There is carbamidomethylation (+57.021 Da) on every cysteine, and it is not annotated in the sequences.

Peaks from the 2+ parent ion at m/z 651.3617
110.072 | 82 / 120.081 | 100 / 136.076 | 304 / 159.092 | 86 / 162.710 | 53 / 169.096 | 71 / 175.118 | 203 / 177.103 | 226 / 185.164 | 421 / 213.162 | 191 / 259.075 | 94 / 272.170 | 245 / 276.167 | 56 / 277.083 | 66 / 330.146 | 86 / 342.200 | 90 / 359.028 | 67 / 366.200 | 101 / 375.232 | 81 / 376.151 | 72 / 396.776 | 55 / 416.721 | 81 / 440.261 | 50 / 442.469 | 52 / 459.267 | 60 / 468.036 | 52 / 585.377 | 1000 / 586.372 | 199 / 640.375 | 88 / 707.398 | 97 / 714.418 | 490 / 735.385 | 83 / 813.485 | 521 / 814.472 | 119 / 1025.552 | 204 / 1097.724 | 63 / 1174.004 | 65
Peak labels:
175.118: y1
276.167: y2
375.232: y3
585.377: y5
714.418: y6
813.485: y7
213.162: b2
342.200: b3
185.164: a2
259.075: internal EM[Oxidation]-18
277.083: internal EM[Oxidation]
376.151: internal EM[Oxidation]V
Shortlist:
* VLEM[Oxidation]VEPLVTR (99%)
Modifications: oxidation on M4
Chemical formula: C57H100N14O18S
Error: +2.1 ppm
Share of listed intensity explained: 55%
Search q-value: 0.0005
Protein match: Apolipoprotein C-IV (Apoc4, Q61268)
Residues: 51-61
Measured neutral mass: 1300.709 Da

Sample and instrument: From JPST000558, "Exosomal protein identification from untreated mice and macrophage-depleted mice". Sample origin: Mus musculus. Experimental condition: material: plasma-derived exosomes; treatment: untreated. Cleaved with trypsin. Instrument | Q Exactive.